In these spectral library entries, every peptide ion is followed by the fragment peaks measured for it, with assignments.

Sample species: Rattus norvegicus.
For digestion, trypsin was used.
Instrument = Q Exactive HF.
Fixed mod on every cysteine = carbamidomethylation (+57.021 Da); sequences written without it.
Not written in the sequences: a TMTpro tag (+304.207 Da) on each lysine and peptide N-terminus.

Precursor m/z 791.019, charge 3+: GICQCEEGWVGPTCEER
#1 110.071[3]
#2 159.092[45] (W immonium)
#3 175.119[8] (y1+)
#4 187.087[2]
#5 198.087[3]
#6 199.071[3]
#7 216.113[3] (internal-GW-CO)
#8 230.170[2]
#9 241.082[2] (internal-EE-H2O)
#10 244.108[5] (internal-GW)
#11 258.160[2]
#12 259.092[2] (internal-EE)
#13 272.070[2] (internal-CE-H2O)
#14 289.097[4] (internal-CQ)
#15 290.081[6] (internal-CE)
#16 304.162[6] (y2+)
#17 305.215[3] (intact tag)
#18 316.114[3] (internal-EEG)
#19 323.225[3]
#20 362.236[6] (b1+)
#21 401.113[2] (internal-CEE-H2O)
#22 419.124[5] (internal-CEE)
#23 447.325[4] (a2+)
#24 451.320[4]
#25 475.320[25] (b2+)
#26 544.341[4]
#27 593.235[4] (y4+)
#28 607.356[2] (a3+)
#29 635.351[27] (b3+)
#30 652.377[2]
#31 672.401[4]
#32 694.283[6] (y5+)
#33 735.414[5] (a4+)
#34 763.409[34] (b4+)
#35 774.309[2] (y6-NH3+)
#36 780.435[4]
#37 830.346[4] (y7-H2O+)
#38 831.331[8] (y7-NH3+)
#39 832.431[12]
#40 848.357[100] (y7+)
#41 889.496[3]
#42 895.444[4] (a5+)
#43 923.440[17] (b5+)
#44 947.425[44] (y8+)
#45 960.532[3]
#46 961.472[3]
#47 1024.487[3] (a6+)
#48 1052.483[13] (b6+)
#49 1133.506[8] (y9+)
#50 1153.530[2] (a7+)
#51 1181.525[13] (b7+)
#52 1190.526[18] (y10+)
#53 1220.535[2] (b8-H2O+)
#54 1238.547[37] (b8+)
#55 1319.569[8] (y11+)
#56 1355.750[3]
#57 1360.766[5]
#58 1378.621[2]
#59 1396.632[2] (a9+)
#60 1424.626[7] (b9+)
#61 1424.764[3]
#62 1448.610[3] (y12+)
#63 1516.888[12]
#64 1551.816[4]
Confidence in the match: 99%

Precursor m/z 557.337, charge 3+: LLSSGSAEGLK
#1 110.071[27]
#2 120.081[9]
#3 136.076[7]
#4 143.118[4]
#5 156.077[4]
#6 159.092[5]
#7 175.119[11]
#8 201.087[3]
#9 214.082[3]
#10 230.170[10]
#11 233.181[4]
#12 305.215[12] (intact tag)
#13 323.225[11]
#14 342.704[4]
#15 388.288[4]
#16 390.304[6] (a1+)
#17 418.299[21] (b1+)
#18 440.283[13]
#19 451.320[44] (y1+)
#20 508.342[4]
#21 531.383[25] (b2+)
#22 548.374[3]
#23 564.404[8] (y2+)
#24 600.405[4] (b3-H2O+)
#25 618.415[3] (b3+)
#26 619.418[6]
#27 621.426[8] (y3+)
#28 622.429[12]
#29 630.452[5]
#30 687.474[3]
#31 705.449[5] (b4+)
#32 750.466[7] (y4+)
#33 762.469[3] (b5+)
#34 763.470[8]
#35 764.405[4]
#36 788.521[4]
#37 832.495[6]
#38 850.503[6]
#39 883.537[3]
#40 1024.577[4]
#41 1041.602[12]
#42 1097.633[3]
#43 1099.636[3]
#44 1107.607[3]
#45 1141.674[9]
#46 1254.760[12]
#47 1287.765[3]
#48 1333.752[4]
#49 1340.779[4]
#50 1343.789[4]
#51 1350.777[40]
#52 1356.797[11]
#53 1361.813[55]
#54 1377.770[4]
#55 1382.781[10]
#56 1389.807[12]
#57 1442.884[4]
#58 1493.893[4]
#59 1497.905[3]
#60 1511.913[41]
#61 1515.823[4]
#62 1515.926[100]
#63 1543.916[3]
#64 1672.049[59]
Confidence in the match: 99%